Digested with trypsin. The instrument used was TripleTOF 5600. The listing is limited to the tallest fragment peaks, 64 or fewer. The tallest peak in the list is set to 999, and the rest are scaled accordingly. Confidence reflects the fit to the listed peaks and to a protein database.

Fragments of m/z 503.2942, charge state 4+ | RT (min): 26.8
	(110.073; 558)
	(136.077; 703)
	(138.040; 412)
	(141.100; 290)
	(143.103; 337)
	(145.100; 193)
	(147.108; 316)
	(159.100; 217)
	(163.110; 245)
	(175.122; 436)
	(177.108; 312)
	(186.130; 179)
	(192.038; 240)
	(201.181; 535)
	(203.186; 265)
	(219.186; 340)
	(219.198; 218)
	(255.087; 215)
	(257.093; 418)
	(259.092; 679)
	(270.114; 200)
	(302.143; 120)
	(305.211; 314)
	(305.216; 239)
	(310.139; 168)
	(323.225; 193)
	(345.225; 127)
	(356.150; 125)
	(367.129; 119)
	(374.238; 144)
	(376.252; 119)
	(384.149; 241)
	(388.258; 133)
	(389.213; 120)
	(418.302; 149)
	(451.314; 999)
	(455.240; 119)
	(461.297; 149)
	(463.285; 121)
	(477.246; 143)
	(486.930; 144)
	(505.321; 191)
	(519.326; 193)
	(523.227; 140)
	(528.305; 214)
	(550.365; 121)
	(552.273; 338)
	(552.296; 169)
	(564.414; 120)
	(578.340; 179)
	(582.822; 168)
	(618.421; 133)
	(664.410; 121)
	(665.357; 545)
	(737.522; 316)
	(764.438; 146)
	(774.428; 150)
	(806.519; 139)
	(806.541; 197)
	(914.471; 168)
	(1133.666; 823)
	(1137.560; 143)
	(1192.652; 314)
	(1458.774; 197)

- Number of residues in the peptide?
  Peptide length = 12 residues.

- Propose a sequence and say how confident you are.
  (+304.21)-K(+304.21)SPPDIVLYVDR
Confidence in the match: very strong, 99%
Next best: none

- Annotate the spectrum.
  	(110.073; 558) ?
	(136.077; 703) Imm-Y
	(138.040; 412) ?
	(141.100; 290) ?
	(143.103; 337) ?
	(145.100; 193) ?
	(147.108; 316) ?
	(159.100; 217) ?
	(163.110; 245) ?
	(175.122; 436) y1
	(177.108; 312) ?
	(186.130; 179) ?
	(192.038; 240) ?
	(201.181; 535) ?
	(203.186; 265) ?
	(219.186; 340) ?
	(219.198; 218) ?
	(255.087; 215) ?
	(257.093; 418) ?
	(259.092; 679) ?
	(270.114; 200) ?
	(302.143; 120) ?
	(305.211; 314) cleaved tag
	(305.216; 239) ?
	(310.139; 168) int(PPD)
	(323.225; 193) ?
	(345.225; 127) ?
	(356.150; 125) ?
	(367.129; 119) ?
	(374.238; 144) ?
	(376.252; 119) ?
	(384.149; 241) ?
	(388.258; 133) ?
	(389.213; 120) y3
	(418.302; 149) ?
	(451.314; 999) ?
	(455.240; 119) ?
	(461.297; 149) b3^2+
	(463.285; 121) ?
	(477.246; 143) ?
	(486.930; 144) ?
	(505.321; 191) ?
	(519.326; 193) ?
	(523.227; 140) ?
	(528.305; 214) ?
	(550.365; 121) ?
	(552.273; 338) y4
	(552.296; 169) ?
	(564.414; 120) ?
	(578.340; 179) ?
	(582.822; 168) ?
	(618.421; 133) ?
	(664.410; 121) b7-18^2+
	(665.357; 545) y5
	(737.522; 316) b1
	(764.438; 146) y6
	(774.428; 150) ?
	(806.519; 139) ?
	(806.541; 197) b2-18
	(914.471; 168) ?
	(1133.666; 823) b5
	(1137.560; 143) ?
	(1192.652; 314) ?
	(1458.774; 197) ?